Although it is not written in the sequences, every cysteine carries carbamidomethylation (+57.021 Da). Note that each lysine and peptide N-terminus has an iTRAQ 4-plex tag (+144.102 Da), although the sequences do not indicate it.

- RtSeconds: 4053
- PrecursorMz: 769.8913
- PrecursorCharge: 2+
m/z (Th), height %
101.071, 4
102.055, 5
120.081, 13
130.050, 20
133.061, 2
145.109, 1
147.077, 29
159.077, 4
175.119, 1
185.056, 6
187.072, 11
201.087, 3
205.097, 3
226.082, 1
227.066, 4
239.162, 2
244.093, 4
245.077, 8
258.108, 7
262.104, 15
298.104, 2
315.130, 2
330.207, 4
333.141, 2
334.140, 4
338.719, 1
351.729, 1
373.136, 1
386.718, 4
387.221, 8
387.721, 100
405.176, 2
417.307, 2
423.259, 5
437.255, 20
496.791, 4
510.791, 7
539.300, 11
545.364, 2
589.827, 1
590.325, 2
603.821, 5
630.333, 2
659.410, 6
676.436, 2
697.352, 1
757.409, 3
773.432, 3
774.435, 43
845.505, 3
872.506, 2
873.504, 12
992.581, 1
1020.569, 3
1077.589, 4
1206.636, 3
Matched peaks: 147.077 (y1), 262.104 (y2), 333.141 (y3), 417.307 (b1), 545.364 (b2), 659.410 (b3), 774.435 (b4), 873.504 (b5), 437.255 (b5^2), 1020.569 (b6), 510.791 (b6^2), 1077.589 (b7), 539.300 (b7^2), 1206.636 (b8), 603.821 (b8^2), 130.050 (y1-17), 244.093 (y2-18), 245.077 (y2-17), 315.130 (y3-18), 757.409 (b4-17), 630.333 (b9-18^2), 845.505 (a5), 992.581 (a6), 159.077 (internal-GE-28), 187.072 (internal-GE), 201.087 (internal-EA), 205.097 (internal-FG), 258.108 (internal-GEA), 334.140 (internal-FGE), 373.136 (internal-GEAD), 405.176 (internal-FGEA), 101.071 (imm(Q)), 102.055 (imm(E)), 120.081 (imm(F)), 145.109 (tag ion)
Candidate sequences: {"KQNDVFGEADQ": "very strong, 99%"}
Chemical formula: C60[13C]6H103N17[15N]2O23
Theoretical neutral mass: 1537.7616 Da
Matched intensity: 63%
Backbone bonds with an ion: 10 of 10
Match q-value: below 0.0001
Organism: Mus musculus
Measured neutral mass: 1537.768 Da
Residues whose order the peaks leave open: none

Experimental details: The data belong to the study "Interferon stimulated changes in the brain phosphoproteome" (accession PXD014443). Material from Mus musculus was analysed. Recorded for this sample: material: primary astrocytes; extract: singly phosphorylated peptides; fraction: 2. The sample was digested using trypsin. Instrument | Q Exactive.